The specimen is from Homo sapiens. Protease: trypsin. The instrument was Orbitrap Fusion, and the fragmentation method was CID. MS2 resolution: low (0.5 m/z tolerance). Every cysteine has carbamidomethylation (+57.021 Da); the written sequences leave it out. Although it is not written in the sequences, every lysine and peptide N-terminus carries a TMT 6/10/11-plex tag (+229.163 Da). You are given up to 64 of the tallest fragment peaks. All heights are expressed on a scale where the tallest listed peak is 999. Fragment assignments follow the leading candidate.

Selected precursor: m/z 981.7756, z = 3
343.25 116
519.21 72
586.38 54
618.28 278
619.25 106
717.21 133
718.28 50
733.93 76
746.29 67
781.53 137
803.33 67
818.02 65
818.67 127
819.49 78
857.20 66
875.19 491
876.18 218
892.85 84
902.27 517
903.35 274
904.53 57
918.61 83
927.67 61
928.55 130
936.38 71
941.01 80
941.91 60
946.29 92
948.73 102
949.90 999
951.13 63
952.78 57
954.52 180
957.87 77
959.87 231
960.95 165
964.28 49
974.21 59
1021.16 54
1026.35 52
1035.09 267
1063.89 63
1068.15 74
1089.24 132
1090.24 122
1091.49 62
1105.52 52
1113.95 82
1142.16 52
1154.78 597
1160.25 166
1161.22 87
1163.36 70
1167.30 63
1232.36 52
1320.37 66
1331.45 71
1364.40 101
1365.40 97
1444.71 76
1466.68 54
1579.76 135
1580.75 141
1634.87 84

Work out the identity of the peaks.
1154.78	b(20)-18^2
902.27	b(6)
875.19	y(8)
618.28	y(5)
903.35	b(6) isotope
1035.09	b(17)^2
876.18	y(8) isotope
1160.25	y(11)
1580.75	b(12) isotope
1579.76	b(12)
717.21	y(6)
1089.24	y(10)
818.67	b(13)^2
343.25	y(3)
619.25	y(5) isotope
1364.40	y(13)
1161.22	y(11) isotope
892.85	b(14)^2
1113.95	b(19)^2
1163.36	b(20)^2
746.29	b(4)
803.33	b(5)
857.20	y(8)-18
818.02	y(7)
974.21	y(9)
1466.68	b(11)
586.38	b(3)
1021.16	y(19)^2
1232.36	b(9)-18
718.28	y(6) isotope

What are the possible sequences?
1. QDLCGVSTCDTLGM[Oxidation]ADVGTVCDPAR - high, 99%

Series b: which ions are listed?
b3, b4, b5, b6, b11, b12, b13, b14, b17, b19 and b20.

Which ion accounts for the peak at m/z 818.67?
The peak at m/z 818.67 comes from b(13)^2, that is, the first 13 residues (QDLCGVSTCDTLG), charge 2+.